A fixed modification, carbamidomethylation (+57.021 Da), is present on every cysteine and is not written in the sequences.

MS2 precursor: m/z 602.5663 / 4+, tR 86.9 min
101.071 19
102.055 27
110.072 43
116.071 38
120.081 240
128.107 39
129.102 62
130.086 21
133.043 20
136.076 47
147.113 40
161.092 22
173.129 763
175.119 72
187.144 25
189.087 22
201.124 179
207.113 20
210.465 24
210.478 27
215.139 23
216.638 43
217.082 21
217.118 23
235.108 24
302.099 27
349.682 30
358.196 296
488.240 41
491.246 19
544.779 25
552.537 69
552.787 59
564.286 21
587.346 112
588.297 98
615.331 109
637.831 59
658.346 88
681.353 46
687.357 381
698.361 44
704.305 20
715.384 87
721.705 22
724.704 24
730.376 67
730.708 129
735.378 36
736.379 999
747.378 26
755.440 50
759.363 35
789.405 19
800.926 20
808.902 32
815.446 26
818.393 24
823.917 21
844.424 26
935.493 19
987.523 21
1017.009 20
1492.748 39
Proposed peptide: SIFSESRKPTVSIMEPGETRR
Confidence in the match: very strong
Modified residues: none | Elemental formula: C102H171N31O34S | Error: +1.5 ppm | Matched intensity: 75% | Organism: Homo sapiens | Observed mass: 2406.236 Da | Residues whose order the peaks leave open: S1-I2, S6-R7, P9-T10, P16-E18, T19-R20
Assignments: 736.379 y19^3 | 173.129 a2 | 687.357 y18^3 | 358.196 y6^2 | 120.081 immonium F | 201.124 b2 | 615.331 y16^3 | 588.297 y10^2 | 658.346 y17^3 | 715.384 y6 | 175.119 y1 | 552.537 y19^4 | 552.787 y19^4 iso1 | 637.831 y11^2 | 698.361 y6-NH3 | 216.638 y3^2 | 488.240 y8^2 | 349.682 y6-NH3^2 | 102.055 immonium E | 844.424 y7 | 544.779 y9^2 | 235.108 internal FS | 189.087 internal SE-CO | 217.082 internal SE | 207.113 internal FS-CO | 800.926 y14^2 | 935.493 b8

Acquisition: Species of origin: Homo sapiens. Experimental condition: material: stimulated saliva; extract: LysC and trypsin digest; method: nano-LC C18 reversed phase, Q Exactive HF, top12 DDA HCD. Digestion of the proteins employed trypsin. Fragmentation was carried out by HCD.